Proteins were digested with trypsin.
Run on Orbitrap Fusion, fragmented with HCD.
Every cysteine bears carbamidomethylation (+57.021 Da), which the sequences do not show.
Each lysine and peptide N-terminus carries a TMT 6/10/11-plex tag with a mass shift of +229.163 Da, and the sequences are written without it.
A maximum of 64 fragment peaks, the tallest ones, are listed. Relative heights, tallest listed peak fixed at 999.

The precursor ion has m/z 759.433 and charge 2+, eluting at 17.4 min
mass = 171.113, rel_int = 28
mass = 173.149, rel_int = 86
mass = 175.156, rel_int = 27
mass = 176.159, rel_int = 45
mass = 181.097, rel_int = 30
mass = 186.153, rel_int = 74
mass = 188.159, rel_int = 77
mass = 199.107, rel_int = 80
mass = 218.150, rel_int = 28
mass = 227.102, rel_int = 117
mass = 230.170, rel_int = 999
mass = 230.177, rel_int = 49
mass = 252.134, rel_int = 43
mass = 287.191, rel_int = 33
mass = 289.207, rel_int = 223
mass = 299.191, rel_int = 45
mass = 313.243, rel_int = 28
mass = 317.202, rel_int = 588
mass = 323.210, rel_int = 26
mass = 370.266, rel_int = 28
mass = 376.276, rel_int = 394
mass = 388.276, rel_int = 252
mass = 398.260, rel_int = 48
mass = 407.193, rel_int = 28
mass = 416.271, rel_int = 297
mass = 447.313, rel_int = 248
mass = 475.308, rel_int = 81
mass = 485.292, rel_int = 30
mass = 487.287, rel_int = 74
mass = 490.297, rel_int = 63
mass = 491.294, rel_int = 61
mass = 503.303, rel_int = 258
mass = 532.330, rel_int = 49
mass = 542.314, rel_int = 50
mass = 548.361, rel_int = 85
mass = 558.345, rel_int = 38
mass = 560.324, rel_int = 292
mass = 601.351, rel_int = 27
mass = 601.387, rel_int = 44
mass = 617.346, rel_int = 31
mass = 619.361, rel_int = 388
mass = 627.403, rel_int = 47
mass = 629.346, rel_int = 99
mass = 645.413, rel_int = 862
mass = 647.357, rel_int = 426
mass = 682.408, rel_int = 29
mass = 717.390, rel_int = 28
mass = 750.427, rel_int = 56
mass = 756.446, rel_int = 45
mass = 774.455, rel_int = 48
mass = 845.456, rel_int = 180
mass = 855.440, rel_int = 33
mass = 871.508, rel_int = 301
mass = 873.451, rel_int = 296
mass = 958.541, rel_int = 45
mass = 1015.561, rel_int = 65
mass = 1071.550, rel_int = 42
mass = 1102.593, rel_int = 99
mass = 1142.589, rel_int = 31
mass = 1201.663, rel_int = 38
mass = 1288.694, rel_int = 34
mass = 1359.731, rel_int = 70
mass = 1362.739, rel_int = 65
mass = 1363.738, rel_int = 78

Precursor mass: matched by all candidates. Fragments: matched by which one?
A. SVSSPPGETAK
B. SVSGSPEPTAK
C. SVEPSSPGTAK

Select B (SVSGSPEPTAK). Count of matched b and y ions: 11 for A, 18 for B and 10 for C.

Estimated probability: 0.99
Fragment assignments:
171.113,PT-CO internal
181.097,PT-H2O internal
199.107,PT internal
227.102,PE internal
230.170,intact tag
289.207,a1
317.202,b1
376.276,y1
388.276,a2
398.260,b2-H2O
416.271,b2
447.313,y2
475.308,a3
485.292,b3-H2O
503.303,b3
532.330,a4
542.314,b4-H2O
548.361,y3
560.324,b4
619.361,a5
627.403,y4-H2O
629.346,b5-H2O
645.413,y4
647.357,b5
750.427,precursor-H2O²⁺
756.446,y5-H2O
774.455,y5
845.456,a7
855.440,b7-H2O
871.508,y6
873.451,b7
958.541,y7
1015.561,y8
1071.550,b9
1102.593,y9
1142.589,b10
1201.663,y10